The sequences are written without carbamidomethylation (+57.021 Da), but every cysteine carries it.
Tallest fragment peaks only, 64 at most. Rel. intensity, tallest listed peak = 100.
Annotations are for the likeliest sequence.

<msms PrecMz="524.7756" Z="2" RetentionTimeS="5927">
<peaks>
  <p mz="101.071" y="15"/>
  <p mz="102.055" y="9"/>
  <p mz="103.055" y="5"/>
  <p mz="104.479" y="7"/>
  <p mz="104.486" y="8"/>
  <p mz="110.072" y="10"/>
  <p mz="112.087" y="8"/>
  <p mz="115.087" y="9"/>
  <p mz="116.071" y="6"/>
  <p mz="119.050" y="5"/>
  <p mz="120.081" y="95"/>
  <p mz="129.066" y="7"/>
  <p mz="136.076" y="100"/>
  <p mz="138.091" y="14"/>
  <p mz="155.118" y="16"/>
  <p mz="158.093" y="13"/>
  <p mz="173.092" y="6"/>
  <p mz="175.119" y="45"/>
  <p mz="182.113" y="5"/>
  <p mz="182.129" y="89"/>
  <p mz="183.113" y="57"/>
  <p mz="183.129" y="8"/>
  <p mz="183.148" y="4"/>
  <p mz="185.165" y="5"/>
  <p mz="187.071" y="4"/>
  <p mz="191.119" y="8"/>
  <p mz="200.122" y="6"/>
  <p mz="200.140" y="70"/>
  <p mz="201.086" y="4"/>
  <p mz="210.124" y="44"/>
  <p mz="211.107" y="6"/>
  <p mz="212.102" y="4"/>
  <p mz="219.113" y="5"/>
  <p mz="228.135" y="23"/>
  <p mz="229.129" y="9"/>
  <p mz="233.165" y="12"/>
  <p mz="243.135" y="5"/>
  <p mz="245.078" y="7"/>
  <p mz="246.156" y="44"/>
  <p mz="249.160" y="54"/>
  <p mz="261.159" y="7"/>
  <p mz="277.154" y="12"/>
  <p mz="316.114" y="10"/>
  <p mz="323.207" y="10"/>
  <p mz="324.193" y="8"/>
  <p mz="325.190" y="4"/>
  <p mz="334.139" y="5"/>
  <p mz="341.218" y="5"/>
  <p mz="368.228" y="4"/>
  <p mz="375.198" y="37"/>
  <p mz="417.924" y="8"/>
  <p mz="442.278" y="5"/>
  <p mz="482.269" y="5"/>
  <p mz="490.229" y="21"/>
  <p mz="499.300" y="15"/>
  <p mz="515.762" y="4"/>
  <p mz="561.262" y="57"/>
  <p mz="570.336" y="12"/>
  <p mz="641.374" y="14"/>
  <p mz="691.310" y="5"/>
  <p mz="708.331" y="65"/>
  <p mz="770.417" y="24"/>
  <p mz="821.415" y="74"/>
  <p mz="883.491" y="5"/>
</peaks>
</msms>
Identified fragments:
120.081	imm(F)
821.415	y7
200.140	a2
708.331	y6
561.262	y5
175.119	y1
210.124	b2-H2O
246.156	y2
375.198	y3
228.135	b2
490.229	y4
101.071	a1
158.093	y1-NH3
233.165	int(LF-CO)
316.114	int(ADE)
323.207	b3-H2O
229.129	y2-NH3
102.055	imm(E)
191.119	int(FA-CO)
324.193	b3-NH3
112.087	imm(R-NH3)
245.078	int(DE)
261.159	int(LF)
211.107	b2-NH3
173.092	int(EA-CO)
341.218	b3
219.113	int(FA)
334.139	int(FAD)
691.310	y6-NH3
187.071	int(AD)
201.086	int(EA)
Ranking:
* QVLFADEAR (very high)
Modifications: none | Elemental formula: C46H73N13O15 | Monoisotopic mass: 1047.5349 Da | Error: +1.7 ppm | Explained intensity: 58% | Organism: Bordetella bronchiseptica | Stretches of unproven order: Q1-V2
Likely interfering peptide: YLEAAGGPLR [z=2] - b2 277.154, y4 442.278, y5 499.300, y6 570.336, y7 641.374, y8 770.417

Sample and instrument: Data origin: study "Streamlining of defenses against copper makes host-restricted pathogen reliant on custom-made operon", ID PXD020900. Organism(s): Bordetella bronchiseptica. Conditions of this sample: material: cells; medium: Stainer-Scholte medium. Cleaved with trypsin. Acquisition instrument: Q Exactive.